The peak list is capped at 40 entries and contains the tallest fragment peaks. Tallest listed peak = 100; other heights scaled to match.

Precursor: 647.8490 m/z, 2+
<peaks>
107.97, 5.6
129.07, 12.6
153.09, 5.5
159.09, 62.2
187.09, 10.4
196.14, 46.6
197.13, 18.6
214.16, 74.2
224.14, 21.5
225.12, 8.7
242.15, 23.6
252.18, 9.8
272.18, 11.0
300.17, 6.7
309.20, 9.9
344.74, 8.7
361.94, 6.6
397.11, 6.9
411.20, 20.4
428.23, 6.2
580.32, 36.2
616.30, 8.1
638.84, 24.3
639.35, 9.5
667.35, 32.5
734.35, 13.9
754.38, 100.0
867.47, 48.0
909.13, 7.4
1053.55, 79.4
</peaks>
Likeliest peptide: QIWLSSPSSGPK[Label:13C(6)15N(2)] 99%
Formula: C52[13C]6H91N13[15N]2O18
Theoretical neutral mass: 1293.6809 Da
Precursor mass error: +2.0 ppm
Share of listed intensity explained: 78%
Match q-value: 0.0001
Species: Homo sapiens
Neutral mass: 1293.683 Da
Fragment annotation:
252.18 → y2
309.20 → y3
580.32 → y6
667.35 → y7
754.38 → y8
867.47 → y9
1053.55 → y10
242.15 → b2
428.23 → b3
224.14 → b2-H2O
225.12 → b2-NH3
411.20 → b3-NH3
214.16 → a2
638.84 → precursor-H2O++
272.18 → int IW-CO
300.17 → int IW
159.09 → imm W

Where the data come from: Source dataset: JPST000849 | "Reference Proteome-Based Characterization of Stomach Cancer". Sample source (organism): Homo sapiens. Conditions of this sample: strain: MKN-74; material: cells; health: stomach cancer; fraction: fraction 7. The proteins were cleaved with trypsin. Acquisition: HCD on Q Exactive.